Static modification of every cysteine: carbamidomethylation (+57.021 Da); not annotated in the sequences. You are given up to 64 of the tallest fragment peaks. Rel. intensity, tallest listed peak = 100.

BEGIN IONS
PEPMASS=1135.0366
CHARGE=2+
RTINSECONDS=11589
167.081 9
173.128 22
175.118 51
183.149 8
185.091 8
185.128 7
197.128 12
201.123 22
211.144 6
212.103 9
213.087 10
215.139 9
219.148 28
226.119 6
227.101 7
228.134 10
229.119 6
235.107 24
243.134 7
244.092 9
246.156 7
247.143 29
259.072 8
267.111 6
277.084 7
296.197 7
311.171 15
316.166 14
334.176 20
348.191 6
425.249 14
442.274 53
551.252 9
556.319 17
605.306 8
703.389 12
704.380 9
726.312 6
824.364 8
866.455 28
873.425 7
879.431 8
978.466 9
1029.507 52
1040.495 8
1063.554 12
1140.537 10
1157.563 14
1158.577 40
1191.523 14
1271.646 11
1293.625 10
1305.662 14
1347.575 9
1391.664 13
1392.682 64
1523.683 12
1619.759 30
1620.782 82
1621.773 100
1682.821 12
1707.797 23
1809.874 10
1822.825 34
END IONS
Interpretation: VFSLDSPMSFQYYFNPVAR as its M+1 isotope
Confidence: 25%
Other contenders: n/a
Precursor neutral mass: 2268.059 Da (M+1 peak)
Identified fragments:
y_1	175.118
a_2	219.148
y_2	246.156
b_2	247.143
internal NPV	311.171
b_3-H2O	316.166
b_3	334.176
internal FSL	348.191
y_4-NH3	425.249
y_4	442.274
y_5	556.319
y_6	703.389
y_7	866.455
y_8	1029.507
y_9-NH3	1140.537
y_9	1157.563
y_11	1391.664
y_13	1619.759

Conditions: This sample is of Schistosoma mansoni origin. Sample details: material: male head; time: adult, 45 days after mouse infection; sex: male. Protease: trypsin.